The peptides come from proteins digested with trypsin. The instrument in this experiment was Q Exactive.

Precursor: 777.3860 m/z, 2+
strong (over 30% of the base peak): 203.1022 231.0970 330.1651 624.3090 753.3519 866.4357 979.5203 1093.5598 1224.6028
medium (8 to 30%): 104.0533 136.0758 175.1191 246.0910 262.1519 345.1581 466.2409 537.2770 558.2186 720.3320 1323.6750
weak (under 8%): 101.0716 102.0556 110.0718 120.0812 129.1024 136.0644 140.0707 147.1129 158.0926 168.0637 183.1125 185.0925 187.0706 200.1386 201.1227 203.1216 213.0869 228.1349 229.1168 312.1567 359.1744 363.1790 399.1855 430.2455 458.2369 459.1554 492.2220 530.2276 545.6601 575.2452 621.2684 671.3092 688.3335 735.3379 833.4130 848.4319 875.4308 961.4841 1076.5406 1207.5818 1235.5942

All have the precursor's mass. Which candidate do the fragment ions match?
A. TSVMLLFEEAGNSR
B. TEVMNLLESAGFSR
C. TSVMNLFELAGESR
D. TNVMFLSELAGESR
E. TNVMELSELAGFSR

Answer: B (TEVMNLLESAGFSR).

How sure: 99%
Explained peaks: [(102.0556, "immonium E"), (104.0533, "immonium M"), (120.0812, "immonium F"), (158.0926, "y1-NH3"), (175.1191, "y1"), (200.1386, "NL-CO internal"), (201.1227, "EV-CO internal"), (203.1022, "a2"), (213.0869, "b2-H2O"), (228.1349, "NL internal"), (229.1168, "EV internal"), (231.0970, "b2"), (246.0910, "MN internal"), (262.1519, "y2"), (312.1567, "b3-H2O"), (330.1651, "b3"), (345.1581, "VMN internal"), (359.1744, "MNL internal"), (466.2409, "y4"), (537.2770, "y5"), (558.2186, "b5-NH3"), (575.2452, "b5"), (624.3090, "y6"), (671.3092, "b6-NH3"), (688.3335, "b6"), (735.3379, "y7-H2O"), (753.3519, "y7"), (848.4319, "y8-H2O"), (866.4357, "y8"), (979.5203, "y9"), (1076.5406, "y10-NH3"), (1093.5598, "y10"), (1207.5818, "y11-NH3"), (1224.6028, "y11"), (1323.6750, "y12")]